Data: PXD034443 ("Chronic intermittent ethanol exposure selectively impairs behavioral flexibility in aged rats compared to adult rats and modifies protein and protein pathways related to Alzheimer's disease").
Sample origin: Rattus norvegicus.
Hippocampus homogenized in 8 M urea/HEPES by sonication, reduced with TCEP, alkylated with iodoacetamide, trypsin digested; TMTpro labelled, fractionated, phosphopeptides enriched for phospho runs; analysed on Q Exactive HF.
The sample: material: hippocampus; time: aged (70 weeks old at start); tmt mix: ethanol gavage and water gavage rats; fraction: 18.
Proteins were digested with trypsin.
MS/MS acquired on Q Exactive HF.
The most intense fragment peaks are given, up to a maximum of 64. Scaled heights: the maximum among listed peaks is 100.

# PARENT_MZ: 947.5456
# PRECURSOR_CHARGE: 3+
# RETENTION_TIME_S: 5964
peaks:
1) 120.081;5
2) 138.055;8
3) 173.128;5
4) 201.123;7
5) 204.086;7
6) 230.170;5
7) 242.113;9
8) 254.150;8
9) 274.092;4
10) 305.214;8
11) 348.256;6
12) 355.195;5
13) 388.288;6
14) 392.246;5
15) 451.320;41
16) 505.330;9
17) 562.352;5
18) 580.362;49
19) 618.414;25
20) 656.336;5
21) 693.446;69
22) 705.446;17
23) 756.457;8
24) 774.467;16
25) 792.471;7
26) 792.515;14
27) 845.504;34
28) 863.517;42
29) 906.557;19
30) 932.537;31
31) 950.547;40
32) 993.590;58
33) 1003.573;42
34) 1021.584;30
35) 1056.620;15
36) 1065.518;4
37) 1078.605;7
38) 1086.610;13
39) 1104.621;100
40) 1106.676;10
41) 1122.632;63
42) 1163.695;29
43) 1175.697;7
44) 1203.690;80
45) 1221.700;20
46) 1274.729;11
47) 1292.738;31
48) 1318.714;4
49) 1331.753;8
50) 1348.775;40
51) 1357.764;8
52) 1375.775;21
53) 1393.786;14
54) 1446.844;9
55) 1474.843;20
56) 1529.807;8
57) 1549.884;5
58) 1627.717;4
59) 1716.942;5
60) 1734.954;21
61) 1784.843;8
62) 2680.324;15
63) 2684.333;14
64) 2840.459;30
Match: [+304.2071]-SLLSSASATVATVGQGISNVIEK[+304.2071]
Certainty: firm
PTMs: a TMTpro tag on the N-terminus and a TMTpro tag on K23
Molecular formula: C111[13C]14H216N28[15N]4O41
Organism: Rattus norvegicus
Explained peaks: internal LS-CO (173.13), internal LS (201.12), cleaved tag (305.21), b1+ (392.25), y1+ (451.32), b2+ (505.33), y2-H2O+ (562.35), y2+ (580.36), b3+ (618.41), y3+ (693.45), b4+ (705.45), b5-H2O+ (774.47), b5+ (792.47), y4+ (792.52), b6-H2O+ (845.50), b6+ (863.52), y5+ (906.56), b7-H2O+ (932.54), b7+ (950.55), y6+ (993.59), b8-H2O+ (1003.57), b8+ (1021.58), b9-H2O+ (1104.62), y7+ (1106.68), b9+ (1122.63), y8+ (1163.70), b10-H2O+ (1203.69), b10+ (1221.70), b11-H2O+ (1274.73), b11+ (1292.74), y10-NH3+ (1331.75), y10+ (1348.78), b12-H2O+ (1375.78), b12+ (1393.79), b13-H2O+ (1474.84), b14+ (1549.88), b16-H2O+ (1716.94), b16+ (1734.95)